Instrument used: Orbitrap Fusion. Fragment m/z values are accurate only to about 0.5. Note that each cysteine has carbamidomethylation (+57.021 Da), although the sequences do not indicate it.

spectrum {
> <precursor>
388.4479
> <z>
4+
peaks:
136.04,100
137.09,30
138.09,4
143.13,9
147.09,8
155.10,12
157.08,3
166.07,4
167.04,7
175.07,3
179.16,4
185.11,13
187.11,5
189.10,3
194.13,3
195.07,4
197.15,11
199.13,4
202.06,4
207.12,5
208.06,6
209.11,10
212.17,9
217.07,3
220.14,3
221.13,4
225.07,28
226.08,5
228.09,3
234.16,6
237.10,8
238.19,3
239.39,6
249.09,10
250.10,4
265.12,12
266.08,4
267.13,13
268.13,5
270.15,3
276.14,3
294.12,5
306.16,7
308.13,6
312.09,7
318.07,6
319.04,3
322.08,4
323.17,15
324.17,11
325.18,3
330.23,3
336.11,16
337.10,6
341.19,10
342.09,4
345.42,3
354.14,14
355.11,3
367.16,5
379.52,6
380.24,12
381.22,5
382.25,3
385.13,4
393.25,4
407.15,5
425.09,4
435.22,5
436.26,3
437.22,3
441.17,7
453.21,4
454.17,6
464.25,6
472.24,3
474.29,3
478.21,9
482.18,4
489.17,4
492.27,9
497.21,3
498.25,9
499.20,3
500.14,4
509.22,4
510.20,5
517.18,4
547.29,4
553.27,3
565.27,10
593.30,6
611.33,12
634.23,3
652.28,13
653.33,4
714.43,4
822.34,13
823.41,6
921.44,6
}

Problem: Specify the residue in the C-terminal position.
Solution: Residue: lysine (K).

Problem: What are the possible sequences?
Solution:
1) IYESHVGISSHEGK[+8.0142] [99%]

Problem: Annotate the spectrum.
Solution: Y immonium = 136.04, y1 = 155.10, y2 = 212.17, a2 = 249.09, y3-18 = 323.17, y3 = 341.19, y4 = 478.21, y5-18 = 547.29, y5 = 565.27, y6-18 = 634.23, y6 = 652.28, y6 isotope = 653.33, y8 = 822.34, y8 isotope = 823.41, y9 = 921.44

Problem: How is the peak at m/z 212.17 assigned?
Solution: What appears at m/z 212.17 is y2, namely the last 2 residues (GK), charge 1+.

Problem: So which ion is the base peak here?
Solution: m/z 136.04 represents Y immonium, namely the immonium ion of tyrosine.